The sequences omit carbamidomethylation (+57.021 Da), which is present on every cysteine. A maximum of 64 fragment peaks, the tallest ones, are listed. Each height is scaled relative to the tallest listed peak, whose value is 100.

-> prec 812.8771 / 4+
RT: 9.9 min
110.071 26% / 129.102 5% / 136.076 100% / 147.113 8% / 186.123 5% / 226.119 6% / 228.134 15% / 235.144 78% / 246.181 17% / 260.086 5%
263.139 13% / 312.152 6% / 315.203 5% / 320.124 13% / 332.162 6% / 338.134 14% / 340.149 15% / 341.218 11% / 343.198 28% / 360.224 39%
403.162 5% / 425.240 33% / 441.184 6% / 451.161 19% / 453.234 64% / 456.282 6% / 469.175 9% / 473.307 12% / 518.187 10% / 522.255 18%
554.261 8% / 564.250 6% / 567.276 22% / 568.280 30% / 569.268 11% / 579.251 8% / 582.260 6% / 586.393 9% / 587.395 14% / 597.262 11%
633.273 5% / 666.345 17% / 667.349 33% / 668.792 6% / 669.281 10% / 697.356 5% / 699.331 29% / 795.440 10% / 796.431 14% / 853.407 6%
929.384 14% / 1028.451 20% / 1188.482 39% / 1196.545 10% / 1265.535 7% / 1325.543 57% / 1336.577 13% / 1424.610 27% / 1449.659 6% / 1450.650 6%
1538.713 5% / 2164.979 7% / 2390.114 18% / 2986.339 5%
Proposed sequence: YVSGDVTHPQAGAEDALIVHCVDDSGHWGR
Assignment confidence: strong
PTMs: only the fixed ones | Formula: C139H206N42O47S | Matched intensity: 41% | Backbone bonds with an ion: 8 of 29 | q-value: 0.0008 | Observed mass: 3247.479 Da | Residues whose order the peaks leave open: Y1-V2, S3-Q10, A11-I18, S25-R30
Identified fragments:
mz,ion
110.071,immonium H
136.076,immonium Y
226.119,PQ internal
235.144,a2
260.086,SGD internal
263.139,b2
332.162,b3-H2O
569.268,b11-H2O++
699.331,y6
929.384,y8
1028.451,y9
1188.482,y10
1325.543,y11
1424.610,y12
2164.979,y20
2986.339,y28

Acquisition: The proteins had been digested by trypsin. Mass spectrometer used: Orbitrap Fusion Lumos.